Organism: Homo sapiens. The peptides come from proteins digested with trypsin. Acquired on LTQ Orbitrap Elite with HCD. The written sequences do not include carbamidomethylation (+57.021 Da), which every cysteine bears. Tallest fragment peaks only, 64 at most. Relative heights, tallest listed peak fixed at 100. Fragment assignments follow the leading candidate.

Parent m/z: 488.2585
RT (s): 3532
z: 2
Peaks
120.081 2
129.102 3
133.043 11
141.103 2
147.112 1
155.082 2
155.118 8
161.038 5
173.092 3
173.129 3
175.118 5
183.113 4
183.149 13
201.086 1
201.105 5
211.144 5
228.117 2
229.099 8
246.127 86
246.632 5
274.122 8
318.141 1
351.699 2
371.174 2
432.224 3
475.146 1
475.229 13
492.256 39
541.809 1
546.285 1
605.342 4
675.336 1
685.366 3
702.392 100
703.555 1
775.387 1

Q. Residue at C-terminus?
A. R, that is, arginine.

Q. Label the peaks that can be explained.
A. 133.043 = a1, 155.082 = int PG, 175.118 = y1, 183.149 = int LP-CO, 211.144 = int LP, 246.127 = a2, 246.632 = y4²⁺, 274.122 = b2, 318.141 = int PGY, 351.699 = y6²⁺, 371.174 = b3, 475.229 = y4-NH3, 492.256 = y4, 605.342 = y5, 685.366 = y6-NH3, 702.392 = y6

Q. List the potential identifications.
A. CLPLPGYR
Estimated probability: 95%

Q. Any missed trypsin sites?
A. Count: 0.

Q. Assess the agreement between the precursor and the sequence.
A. The m/z calculates to 488.2577, so the error is +1.7 ppm.

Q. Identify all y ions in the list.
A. y1, y4, y5 and y6.

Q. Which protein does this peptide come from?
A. Plastin-2 (LCP1, P13796), residues 42 to 49.